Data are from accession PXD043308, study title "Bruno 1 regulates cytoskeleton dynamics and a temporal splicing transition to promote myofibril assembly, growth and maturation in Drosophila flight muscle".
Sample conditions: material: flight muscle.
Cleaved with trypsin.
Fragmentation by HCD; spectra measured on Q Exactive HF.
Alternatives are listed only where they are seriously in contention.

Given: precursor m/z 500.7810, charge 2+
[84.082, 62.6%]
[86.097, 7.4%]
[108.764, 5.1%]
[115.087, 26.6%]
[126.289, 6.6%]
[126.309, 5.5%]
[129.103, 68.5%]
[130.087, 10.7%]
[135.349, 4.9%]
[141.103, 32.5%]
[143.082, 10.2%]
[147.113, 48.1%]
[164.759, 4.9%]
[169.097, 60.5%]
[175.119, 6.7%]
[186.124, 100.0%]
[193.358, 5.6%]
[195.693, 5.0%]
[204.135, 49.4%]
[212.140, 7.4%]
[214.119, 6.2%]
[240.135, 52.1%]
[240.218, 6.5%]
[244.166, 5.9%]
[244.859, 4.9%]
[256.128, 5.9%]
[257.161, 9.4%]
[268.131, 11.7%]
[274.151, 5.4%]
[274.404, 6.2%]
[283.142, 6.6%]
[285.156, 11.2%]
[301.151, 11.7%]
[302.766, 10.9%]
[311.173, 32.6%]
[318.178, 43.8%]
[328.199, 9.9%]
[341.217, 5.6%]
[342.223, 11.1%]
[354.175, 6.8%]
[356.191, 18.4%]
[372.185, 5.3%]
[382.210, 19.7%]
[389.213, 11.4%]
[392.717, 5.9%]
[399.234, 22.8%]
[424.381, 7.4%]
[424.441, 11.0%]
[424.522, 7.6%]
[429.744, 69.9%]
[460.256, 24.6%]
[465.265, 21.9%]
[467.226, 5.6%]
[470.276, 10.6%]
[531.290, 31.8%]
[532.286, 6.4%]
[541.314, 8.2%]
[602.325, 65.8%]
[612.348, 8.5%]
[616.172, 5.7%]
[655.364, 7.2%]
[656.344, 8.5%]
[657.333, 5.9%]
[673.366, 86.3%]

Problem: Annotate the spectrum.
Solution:
imm(K-NH3): 84.082
a(2): 115.087
y(1)-H2O: 129.103
y(1)-NH3: 130.087
b(2): 143.082
y(1): 147.113
y(2)-H2O: 186.124
y(2): 204.135
AAA internal: 214.119
AK[Carbamidomethyl] internal: 257.161
AAAA internal: 285.156
y(3)-NH3: 301.151
b(3)-NH3: 311.173
y(3): 318.178
b(3): 328.199
y(4)-NH3: 372.185
b(4)-NH3: 382.210
y(4): 389.213
b(4): 399.234
y(9)²⁺: 429.744
y(5): 460.256
y(10)²⁺: 465.265
b(5): 470.276
y(6): 531.290
b(6): 541.314
y(7): 602.325
b(7): 612.348
y(8)-NH3: 656.344
y(8): 673.366

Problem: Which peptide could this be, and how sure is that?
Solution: AAK[Carbamidomethyl]AAAAANGK
Posterior probability: 0.90

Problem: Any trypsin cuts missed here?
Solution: Zero.

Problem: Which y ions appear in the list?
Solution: y1, y2, y3, y4, y5, y6, y7, y8, y9 and y10.

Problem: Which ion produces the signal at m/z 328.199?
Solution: m/z 328.199, ion b(3), the first 3 residues (AAK), charge 1+.